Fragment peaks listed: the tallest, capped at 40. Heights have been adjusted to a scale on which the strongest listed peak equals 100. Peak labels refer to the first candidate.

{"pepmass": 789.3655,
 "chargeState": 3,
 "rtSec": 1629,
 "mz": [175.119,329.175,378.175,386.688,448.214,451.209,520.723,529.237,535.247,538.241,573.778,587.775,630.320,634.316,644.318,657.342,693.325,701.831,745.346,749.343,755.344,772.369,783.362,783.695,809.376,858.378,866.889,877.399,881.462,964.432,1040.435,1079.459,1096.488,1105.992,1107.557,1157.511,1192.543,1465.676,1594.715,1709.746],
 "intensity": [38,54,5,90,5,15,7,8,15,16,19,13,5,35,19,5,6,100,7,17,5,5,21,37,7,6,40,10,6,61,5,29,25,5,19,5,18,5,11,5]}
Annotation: 175.12 (y1 +R) | 448.21 (y4 +SAD) | 535.25 (y5 +S) | 634.32 (y6 +V) | 749.34 (y7 +D) | 877.40 (y8 +Q) | 964.43 (y9 +S) | 1079.46 (y10 +D) | 1192.54 (y11 +L) | 1465.68 (y14 +SSV) | 1594.72 (y15 +E) | 1709.75 (y16 +D) | 657.34 (b5) | 329.18 (b5 2+) | 772.37 (b6 +D) | 386.69 (b6 2+) | 451.21 (b7 2+ +E) | 538.24 (b9 2+ +SS) | 587.78 (b10 2+ +V) | 644.32 (b11 2+ +L) | 701.83 (b12 2+ +D) | 745.35 (b13 2+ +S) | 809.38 (b14 2+ +Q) | 866.89 (b15 2+ +D) | 1096.49 (b20 2+) | 755.34 (b6-NH3) | 378.18 (b6-NH3 2+) | 529.24 (b9-H2O 2+) | 1157.51 (b10-NH3) | 858.38 (b15-NH3 2+) | 783.36 (precursor-H2O 3+) | 783.70 (precursor-NH3 3+)
Top candidate: RRQTDDESSVLDSQDVSSADR
Match confidence: secure, 99%
Alternatives: nothing close
Modified residues: none
Molecular formula: C91H152N32O42
Calculated monoisotopic mass: 2365.0742 Da
Error: +0.2 ppm
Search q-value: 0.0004
Measured neutral mass: 2365.075 Da
Order not fixed by the main ion series: R1-D5, S18-D20

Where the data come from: Digested with trypsin. The peptides were measured on Orbitrap Fusion.